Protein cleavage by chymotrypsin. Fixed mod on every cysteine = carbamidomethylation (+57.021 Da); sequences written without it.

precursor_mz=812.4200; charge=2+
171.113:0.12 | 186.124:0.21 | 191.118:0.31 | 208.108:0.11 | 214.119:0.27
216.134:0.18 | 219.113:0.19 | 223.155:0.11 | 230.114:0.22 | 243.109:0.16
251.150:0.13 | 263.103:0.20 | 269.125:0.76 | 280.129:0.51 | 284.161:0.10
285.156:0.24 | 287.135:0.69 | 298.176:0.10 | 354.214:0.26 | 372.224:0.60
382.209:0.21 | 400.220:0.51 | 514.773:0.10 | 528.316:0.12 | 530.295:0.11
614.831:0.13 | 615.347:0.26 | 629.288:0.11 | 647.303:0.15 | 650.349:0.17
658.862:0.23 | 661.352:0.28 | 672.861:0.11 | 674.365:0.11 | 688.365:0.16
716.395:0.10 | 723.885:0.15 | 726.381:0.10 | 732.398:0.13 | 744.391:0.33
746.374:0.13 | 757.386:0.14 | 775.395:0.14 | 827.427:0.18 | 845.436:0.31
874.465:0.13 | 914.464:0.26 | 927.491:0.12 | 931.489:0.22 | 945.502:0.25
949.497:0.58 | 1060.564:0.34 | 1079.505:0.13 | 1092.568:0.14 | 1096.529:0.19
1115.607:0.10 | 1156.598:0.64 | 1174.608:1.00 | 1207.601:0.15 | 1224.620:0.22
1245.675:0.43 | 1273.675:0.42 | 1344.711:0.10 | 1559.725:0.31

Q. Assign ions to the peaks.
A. int. GI (171.113), int. NV-CO (186.124), int. AF-CO (191.118), int. NV (214.119), int. KS (216.134), int. AF (219.113), b3 (230.114), y2-NH3 (263.103), b4-H2O (269.125), y2 (280.129), int. NVA (285.156), b4 (287.135), a5 (372.224), b5-H2O (382.209), b5 (400.220), b6 (528.316), b7 (615.347), b14²⁺ (672.861), a8 (716.395), b8-H2O (726.381), b8 (744.391), y15-NH3²⁺ (775.395), b9-H2O (827.427), b9 (845.436), b10-H2O (914.464), b11 (1060.564), y10-NH3 (1079.505), y10 (1096.529), b12-H2O (1156.598), b12 (1174.608), y11-NH3 (1207.601), y11 (1224.620), a13 (1245.675), b13 (1273.675), b14 (1344.711)

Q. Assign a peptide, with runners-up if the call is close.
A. GATGIKSETSKNVAFN (99%)

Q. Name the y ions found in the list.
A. y2, y10 and y11.